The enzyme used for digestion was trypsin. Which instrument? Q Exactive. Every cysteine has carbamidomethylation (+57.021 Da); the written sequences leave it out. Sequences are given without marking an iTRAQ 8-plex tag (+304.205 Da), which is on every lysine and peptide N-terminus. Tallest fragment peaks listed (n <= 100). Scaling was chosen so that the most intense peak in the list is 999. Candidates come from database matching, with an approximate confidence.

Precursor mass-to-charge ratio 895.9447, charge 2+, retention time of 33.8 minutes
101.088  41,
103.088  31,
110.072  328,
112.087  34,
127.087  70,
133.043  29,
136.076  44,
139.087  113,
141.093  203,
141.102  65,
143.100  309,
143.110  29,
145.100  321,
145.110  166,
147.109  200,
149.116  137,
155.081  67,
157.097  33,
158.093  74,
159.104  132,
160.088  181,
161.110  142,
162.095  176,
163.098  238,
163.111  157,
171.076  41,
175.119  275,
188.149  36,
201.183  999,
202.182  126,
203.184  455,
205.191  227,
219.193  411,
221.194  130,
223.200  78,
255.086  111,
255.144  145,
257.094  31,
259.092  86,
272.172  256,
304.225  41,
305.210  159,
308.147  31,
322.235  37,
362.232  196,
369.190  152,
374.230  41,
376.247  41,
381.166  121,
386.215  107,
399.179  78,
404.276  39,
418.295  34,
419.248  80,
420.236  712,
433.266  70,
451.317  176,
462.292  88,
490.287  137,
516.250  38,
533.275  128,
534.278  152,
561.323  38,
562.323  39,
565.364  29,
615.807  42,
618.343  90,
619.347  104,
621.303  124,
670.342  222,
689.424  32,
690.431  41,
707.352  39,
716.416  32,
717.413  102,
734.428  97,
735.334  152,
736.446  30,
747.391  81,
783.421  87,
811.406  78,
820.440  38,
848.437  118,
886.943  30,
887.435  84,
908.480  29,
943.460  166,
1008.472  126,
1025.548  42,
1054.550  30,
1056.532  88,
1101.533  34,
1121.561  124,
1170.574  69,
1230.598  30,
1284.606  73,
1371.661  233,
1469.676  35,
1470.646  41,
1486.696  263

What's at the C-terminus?
Residue: arginine (R).

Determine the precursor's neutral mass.
Applying (m/z − 1.00728) × 2 yields 1789.875 Da.

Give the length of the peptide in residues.
12 residues.

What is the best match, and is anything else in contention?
{"DSNNLCLHFNPR": "99%"}

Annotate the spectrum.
[(175.119, "y1"), (272.172, "y2"), (386.215, "y3"), (533.275, "y4"), (670.342, "y5"), (783.421, "y6"), (943.460, "y7"), (1056.532, "y8"), (1170.574, "y9"), (1284.606, "y10"), (1371.661, "y11"), (420.236, "b1"), (621.303, "b3"), (848.437, "b5"), (1008.472, "b6"), (1121.561, "b7"), (158.093, "y1-NH3"), (255.144, "y2-NH3"), (369.190, "y3-NH3"), (516.250, "y4-NH3"), (820.440, "a5"), (886.943, "precursor-H2O++"), (887.435, "precursor-NH3++"), (399.179, "internal HFN"), (110.072, "H immonium"), (112.087, "R-NH3 immonium"), (133.043, "C(cam) immonium"), (305.210, "tag ion")]

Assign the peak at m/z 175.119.
m/z 175.119 represents y1, namely the last residue (R), charge 1+.

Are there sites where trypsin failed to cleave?
No site was missed.